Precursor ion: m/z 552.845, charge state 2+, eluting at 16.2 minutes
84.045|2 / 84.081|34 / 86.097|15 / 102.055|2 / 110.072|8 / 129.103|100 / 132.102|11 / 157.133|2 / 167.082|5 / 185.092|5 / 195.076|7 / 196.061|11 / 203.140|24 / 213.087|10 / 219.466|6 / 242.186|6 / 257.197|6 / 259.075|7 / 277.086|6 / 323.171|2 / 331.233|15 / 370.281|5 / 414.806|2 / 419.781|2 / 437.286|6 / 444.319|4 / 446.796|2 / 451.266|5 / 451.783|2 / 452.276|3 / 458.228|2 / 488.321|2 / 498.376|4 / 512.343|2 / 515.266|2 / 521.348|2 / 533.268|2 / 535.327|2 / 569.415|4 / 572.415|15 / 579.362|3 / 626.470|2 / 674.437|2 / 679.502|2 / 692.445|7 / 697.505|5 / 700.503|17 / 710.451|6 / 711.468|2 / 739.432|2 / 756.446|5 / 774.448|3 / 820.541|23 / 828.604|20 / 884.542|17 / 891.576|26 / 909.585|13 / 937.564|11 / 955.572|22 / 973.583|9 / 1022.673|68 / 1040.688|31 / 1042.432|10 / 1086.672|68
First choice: EM[Oxidation]KKKLKAL
ID confidence: 99%
Chemical formula: C49H93N13O13S
Share of listed intensity explained: 38%
Precursor neutral mass: 1103.675 Da
Residues whose order the peaks leave open: none
Identified fragments:
84.045 → immonium E-H2O
84.081 → immonium K-NH3
86.097 → immonium L/I
102.055 → a1
132.102 → y1
203.140 → y2
213.087 → b2-CH4SO
259.075 → b2-H2O
277.086 → b2
331.233 → y3
370.281 → int. KKL
414.806 → y7++
444.319 → y4
451.783 → b7++
488.321 → y8++
498.376 → int. KKKL
515.266 → b4-H2O
533.268 → b4
572.415 → y5
700.503 → y6
710.451 → b6-CH4SO
756.446 → b6-H2O
774.448 → b6
828.604 → y7
884.542 → b7-H2O
909.585 → b8-CH4SO
955.572 → b8-H2O
973.583 → b8

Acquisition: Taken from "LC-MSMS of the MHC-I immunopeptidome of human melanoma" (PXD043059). Derived from Homo sapiens. Experimental condition: extract: MHC class I immunoprecipitated peptides. Prep note: protease digestion skipped. The instrument used was orbitrap.